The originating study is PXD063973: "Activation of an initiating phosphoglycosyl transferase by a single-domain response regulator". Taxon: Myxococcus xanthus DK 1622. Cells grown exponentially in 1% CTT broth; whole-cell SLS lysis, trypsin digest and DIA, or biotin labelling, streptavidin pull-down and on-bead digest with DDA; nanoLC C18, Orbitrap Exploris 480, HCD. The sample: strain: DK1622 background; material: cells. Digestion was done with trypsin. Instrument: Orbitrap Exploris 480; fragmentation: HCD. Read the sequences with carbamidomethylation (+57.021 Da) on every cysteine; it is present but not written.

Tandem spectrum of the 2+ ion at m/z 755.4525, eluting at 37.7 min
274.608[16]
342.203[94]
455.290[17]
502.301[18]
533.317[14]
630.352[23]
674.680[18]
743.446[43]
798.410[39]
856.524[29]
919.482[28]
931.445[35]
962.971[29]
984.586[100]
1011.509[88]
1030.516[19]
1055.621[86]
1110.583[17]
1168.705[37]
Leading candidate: DLLLAGALLQQVQK
How sure: near certain
Elemental formula: C68H120N18O20; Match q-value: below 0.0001; Protein match: OB-fold nucleic acid binding domain protein (MXAN_2808, Q1D8J8); Location: 232-245; Observed mass: 1508.890 Da
Marked peaks: b3 = 342.203, b4 = 455.290, y4 = 502.301, y5 = 630.352, y6 = 743.446, y7 = 856.524, y9 = 984.586, y10 = 1055.621, y11 = 1168.705